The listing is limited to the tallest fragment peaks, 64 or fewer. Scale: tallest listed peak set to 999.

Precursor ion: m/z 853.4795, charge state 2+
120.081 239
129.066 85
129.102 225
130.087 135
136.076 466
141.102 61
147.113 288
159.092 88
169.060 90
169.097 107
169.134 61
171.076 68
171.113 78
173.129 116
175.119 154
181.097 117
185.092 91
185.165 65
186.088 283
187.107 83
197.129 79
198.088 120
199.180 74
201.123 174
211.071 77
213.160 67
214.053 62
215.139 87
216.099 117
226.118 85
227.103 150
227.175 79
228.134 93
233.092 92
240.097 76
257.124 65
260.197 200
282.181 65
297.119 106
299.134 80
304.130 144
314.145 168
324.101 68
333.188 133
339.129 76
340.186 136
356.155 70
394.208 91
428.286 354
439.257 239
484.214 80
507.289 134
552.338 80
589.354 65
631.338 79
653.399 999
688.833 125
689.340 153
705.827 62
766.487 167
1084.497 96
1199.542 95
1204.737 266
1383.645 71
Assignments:
- y7, 653.40
- y4, 428.29
- y1, 147.11
- b2, 186.09
- y12, 1204.74
- PELV internal, 439.26
- y1-H2O, 129.10
- y2, 260.20
- b3, 314.15
- y8, 766.49
- PEL internal, 340.19
- y1-NH3, 130.09
- PGAPAI internal, 507.29
- b3-NH3, 297.12
- PGAPA internal, 394.21
- b2-NH3, 169.06
- PGA internal, 226.12
- PELVI internal, 552.34
- b5-H2O, 484.21
- PAI internal, 282.18
Interpretation: GQQSTPELVIPGAPAIK (confidence 0.99)
Modifications: none; Explained intensity: 48%; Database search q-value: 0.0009; Order not shown by the fragments: G1-Q2, S4-T5, P6-V9, P11-A13, P14-A15

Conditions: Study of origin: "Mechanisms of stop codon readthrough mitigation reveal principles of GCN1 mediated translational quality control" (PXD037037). Species listed for the study: Caenorhabditis elegans and Homo sapiens. Proteolysis was carried out with trypsin. Which instrument and fragmentation? Q Exactive HF and HCD.